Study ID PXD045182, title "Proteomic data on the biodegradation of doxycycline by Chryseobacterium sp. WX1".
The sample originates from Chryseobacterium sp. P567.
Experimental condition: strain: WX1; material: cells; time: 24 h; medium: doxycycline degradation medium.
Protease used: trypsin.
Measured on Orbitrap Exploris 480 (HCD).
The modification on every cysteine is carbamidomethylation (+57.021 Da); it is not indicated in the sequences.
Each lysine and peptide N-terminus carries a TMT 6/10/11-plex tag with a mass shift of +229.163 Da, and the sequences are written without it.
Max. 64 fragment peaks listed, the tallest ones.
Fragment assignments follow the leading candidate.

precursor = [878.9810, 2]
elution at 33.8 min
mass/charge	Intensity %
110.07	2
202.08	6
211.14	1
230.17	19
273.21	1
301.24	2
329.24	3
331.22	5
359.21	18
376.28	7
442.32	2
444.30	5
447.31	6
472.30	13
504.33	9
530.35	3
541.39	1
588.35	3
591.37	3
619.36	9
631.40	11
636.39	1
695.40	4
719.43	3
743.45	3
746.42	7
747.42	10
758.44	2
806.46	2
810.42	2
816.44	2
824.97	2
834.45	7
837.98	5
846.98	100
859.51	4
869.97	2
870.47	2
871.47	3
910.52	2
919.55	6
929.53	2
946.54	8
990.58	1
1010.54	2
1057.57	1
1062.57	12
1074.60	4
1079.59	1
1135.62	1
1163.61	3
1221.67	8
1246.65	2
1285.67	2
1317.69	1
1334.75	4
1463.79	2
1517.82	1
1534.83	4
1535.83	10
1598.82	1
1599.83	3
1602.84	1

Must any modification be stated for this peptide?
Yes, as follows: oxidation on M9.

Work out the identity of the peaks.
mz,ion
376.28,y1+
447.31,y2+
695.40,y4+
810.42,y5+
1010.54,y7+
1285.67,y9+
359.21,b1+
472.30,b2+
619.36,b3+
747.42,b4+
834.45,b5+
1062.57,b7+
1163.61,b8+
530.35,y3-CH4SO+
631.40,y4-CH4SO+
746.42,y5-CH4SO+
859.51,y6-CH4SO+
946.54,y7-CH4SO+
1074.60,y8-CH4SO+
1221.67,y9-CH4SO+
1334.75,y10-CH4SO+
816.44,b5-H2O+
929.53,b6-H2O+
1246.65,b9-CH4SO+
1317.69,b10-CH4SO+
331.22,a1+
444.30,a2+
591.37,a3+
719.43,a4+
806.46,a5+
1135.62,a8+
846.98,precursor-CH4SO++
869.97,precursor-H2O++
870.47,precursor-NH3++
230.17,tag ion

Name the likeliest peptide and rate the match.
EIFQSIDTM(+15.99)AK
Match confidence: near certain, 99%